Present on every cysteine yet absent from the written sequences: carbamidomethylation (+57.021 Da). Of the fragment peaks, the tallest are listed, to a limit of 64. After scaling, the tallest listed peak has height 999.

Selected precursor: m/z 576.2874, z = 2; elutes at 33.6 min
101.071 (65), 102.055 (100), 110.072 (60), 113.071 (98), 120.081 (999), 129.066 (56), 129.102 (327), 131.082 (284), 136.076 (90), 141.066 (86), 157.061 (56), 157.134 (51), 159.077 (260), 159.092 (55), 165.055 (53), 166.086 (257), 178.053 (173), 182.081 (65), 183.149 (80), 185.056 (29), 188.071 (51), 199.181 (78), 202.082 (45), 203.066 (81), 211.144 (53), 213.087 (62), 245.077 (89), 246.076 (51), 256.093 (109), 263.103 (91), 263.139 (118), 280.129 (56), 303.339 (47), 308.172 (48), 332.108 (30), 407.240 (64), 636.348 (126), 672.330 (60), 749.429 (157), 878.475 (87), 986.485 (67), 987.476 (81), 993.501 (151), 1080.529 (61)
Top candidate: ASDEIRISNF
Match probability: 99%
Calculated mass: 1150.5619 Da; Mass error: -1.4 ppm; Share of listed intensity explained: 63%; Bonds covered: 8 of 9; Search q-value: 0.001; Measured neutral mass: 1150.560 Da; Order not shown by the fragments: I7-S8
Labelled peaks:
  102.055 imm. E
  120.081 imm. F
  131.082 a2
  141.066 b2-18
  159.077 b2
  166.086 y1
  185.056 SD-18 internal
  202.082 SN internal
  203.066 SD internal
  245.077 DE internal
  256.093 b3-18
  263.103 y2-17
  280.129 y2
  332.108 SDE internal
  636.348 y5
  672.330 b6
  749.429 y6
  878.475 y7
  986.485 b9
  993.501 y8
  1080.529 y9

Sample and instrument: Species sampled: Macrostomum lignano. Conditions of this sample: strain: DV1; material: adhesive footprints. Digestion protease: chymotrypsin. The instrument in this experiment was Q Exactive; ions were fragmented by HCD.